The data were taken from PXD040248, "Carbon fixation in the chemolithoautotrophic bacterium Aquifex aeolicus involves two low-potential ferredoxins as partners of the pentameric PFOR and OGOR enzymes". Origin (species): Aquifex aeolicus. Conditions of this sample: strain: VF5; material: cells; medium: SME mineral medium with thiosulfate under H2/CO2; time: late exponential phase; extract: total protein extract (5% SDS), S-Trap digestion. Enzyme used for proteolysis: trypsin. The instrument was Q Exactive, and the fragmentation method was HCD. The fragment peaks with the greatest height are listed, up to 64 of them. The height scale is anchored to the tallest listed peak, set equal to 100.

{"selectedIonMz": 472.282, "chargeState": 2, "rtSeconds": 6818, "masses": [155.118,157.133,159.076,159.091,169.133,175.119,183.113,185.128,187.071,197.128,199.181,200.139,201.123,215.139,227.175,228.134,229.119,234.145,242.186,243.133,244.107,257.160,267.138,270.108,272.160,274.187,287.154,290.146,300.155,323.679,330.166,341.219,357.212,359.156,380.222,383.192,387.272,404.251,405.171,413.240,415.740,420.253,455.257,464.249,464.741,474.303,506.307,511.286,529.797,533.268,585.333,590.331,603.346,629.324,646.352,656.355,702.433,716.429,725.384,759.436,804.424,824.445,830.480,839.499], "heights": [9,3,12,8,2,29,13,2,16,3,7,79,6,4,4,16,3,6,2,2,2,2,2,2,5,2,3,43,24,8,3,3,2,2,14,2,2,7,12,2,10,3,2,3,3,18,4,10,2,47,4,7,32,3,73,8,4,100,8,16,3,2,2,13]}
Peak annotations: 716.429 [y6]; 200.139 [a2]; 603.346 [y5]; 175.119 [y1]; 474.303 [y4]; 228.134 [b2]; 585.333 [y5-H2O]; 341.219 [b3]; 330.166 [int(LES)]; 387.272 [y3]; 257.160 [y2-NH3]; 274.187 [y2]
Call: NILESLVR
Conf.: high, 99%
Alternatives: nothing close
Monoisotopic mass: 942.5498 Da | Bonds covered: 6 of 7 | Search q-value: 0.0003 | Species: Aquifex aeolicus | Neutral mass: 942.549 Da | Residues the ladder does not order: N1-I2